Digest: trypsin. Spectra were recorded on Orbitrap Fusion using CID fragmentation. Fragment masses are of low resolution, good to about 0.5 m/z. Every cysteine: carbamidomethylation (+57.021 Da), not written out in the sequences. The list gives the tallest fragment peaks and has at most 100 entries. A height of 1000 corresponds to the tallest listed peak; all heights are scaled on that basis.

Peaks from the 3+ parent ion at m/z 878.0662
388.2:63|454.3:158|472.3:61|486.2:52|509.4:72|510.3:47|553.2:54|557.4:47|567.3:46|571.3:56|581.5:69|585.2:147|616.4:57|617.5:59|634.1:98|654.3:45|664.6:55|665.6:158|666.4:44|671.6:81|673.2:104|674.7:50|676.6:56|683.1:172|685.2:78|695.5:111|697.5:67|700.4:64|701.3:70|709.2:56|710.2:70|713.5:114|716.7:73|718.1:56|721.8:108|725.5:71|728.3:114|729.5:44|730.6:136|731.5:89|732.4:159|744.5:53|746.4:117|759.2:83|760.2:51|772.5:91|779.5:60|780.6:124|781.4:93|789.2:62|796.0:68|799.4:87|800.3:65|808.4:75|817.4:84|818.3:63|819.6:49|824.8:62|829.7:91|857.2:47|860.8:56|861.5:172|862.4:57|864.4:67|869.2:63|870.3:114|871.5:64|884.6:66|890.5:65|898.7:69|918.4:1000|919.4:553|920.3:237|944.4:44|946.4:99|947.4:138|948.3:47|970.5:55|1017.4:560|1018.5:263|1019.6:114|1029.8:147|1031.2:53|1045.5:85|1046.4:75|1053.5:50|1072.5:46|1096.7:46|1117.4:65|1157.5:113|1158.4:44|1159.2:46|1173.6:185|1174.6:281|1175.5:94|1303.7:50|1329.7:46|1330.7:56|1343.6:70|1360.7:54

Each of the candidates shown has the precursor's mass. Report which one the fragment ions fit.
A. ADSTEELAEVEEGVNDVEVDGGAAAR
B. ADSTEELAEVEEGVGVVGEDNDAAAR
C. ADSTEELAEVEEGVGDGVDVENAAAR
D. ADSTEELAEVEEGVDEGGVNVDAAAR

Answer: B
b and y ions matched to peaks: 16 for A, 19 for B, 15 for C and 14 for D.

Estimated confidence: confident, 99%
What each peak is: y4 at 388.2, y6 at 617.5, y14(2+) at 665.6, b7-H2O at 728.3, b7-H2O iso1 at 729.5, b14(2+) at 730.6, y7 at 732.4, b7 at 746.4, b15(2+) at 759.2, b8-H2O or b16-H2O(2+) at 799.4, b8 at 817.4, y8 at 861.5, y8 iso1 at 862.4, y9 at 918.4, y9 iso1 at 919.4, b9 at 946.4, y10 at 1017.4, y10 iso1 at 1018.5, b10 at 1045.5, y12 at 1173.6, b11 at 1174.6, b11 iso1 at 1175.5, b12 at 1303.7, y14 at 1329.7, b13 at 1360.7